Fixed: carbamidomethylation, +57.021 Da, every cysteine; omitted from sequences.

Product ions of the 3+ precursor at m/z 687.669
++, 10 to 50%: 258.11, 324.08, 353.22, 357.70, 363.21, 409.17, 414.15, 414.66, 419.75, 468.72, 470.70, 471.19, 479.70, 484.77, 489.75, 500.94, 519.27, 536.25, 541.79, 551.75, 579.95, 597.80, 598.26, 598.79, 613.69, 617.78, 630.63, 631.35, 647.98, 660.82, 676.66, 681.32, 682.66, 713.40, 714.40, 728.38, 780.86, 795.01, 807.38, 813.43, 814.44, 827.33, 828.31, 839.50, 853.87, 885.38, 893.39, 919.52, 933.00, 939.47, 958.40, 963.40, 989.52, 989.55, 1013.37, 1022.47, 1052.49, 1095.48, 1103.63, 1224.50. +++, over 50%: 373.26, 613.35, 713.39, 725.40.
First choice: unassigned
Observed mass: 2059.985 Da

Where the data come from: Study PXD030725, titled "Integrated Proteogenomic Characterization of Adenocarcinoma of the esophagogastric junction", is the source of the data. Sample origin: Homo sapiens. Conditions of this sample: material: esophagogastric junction tissue. Enzymatic digestion was performed using trypsin. Data were collected on autoflex.